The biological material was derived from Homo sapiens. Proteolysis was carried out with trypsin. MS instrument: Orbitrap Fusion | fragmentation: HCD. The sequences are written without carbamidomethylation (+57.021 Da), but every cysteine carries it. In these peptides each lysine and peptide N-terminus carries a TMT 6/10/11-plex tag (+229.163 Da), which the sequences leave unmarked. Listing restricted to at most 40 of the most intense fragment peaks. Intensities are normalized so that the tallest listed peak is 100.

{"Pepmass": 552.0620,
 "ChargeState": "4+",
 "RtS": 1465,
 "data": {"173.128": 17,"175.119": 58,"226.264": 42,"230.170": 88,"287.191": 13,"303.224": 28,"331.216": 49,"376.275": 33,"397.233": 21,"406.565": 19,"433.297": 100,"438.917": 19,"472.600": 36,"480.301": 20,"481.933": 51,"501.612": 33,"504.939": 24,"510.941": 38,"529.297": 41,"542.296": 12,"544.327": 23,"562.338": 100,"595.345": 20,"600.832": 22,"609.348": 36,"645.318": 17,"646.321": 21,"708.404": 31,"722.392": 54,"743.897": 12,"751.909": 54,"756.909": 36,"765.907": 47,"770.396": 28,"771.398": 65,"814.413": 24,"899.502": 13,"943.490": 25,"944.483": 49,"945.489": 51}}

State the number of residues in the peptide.
Length: 13 residues.

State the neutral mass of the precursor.
Subtract 1.00728 from the m/z and multiply the result by 4: 2204.219 Da.

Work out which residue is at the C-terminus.
It is lysine (K).

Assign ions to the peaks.
ion	m/z
cleaved tag	230.170
a1	303.224
b1	331.216
y1	376.275
b6(3+)	406.565
y2	433.297
b7(3+)	438.917
b4(2+)	480.301
b8(3+)	481.933
b9(3+)	510.941
y3-H2O	544.327
y3	562.338
b6-NH3(2+)	600.832
b6(2+)	609.348
b8(2+)	722.392
b9-H2O(2+)	756.909
b9(2+)	765.907

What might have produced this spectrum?
TKRDEEPESIEGK
Confidence in the match: confident
Other candidates: none found

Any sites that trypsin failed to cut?
Missed after K2 and R3; count 2.

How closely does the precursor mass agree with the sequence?
Calculated m/z 552.0637 implies an error of -3.1 ppm.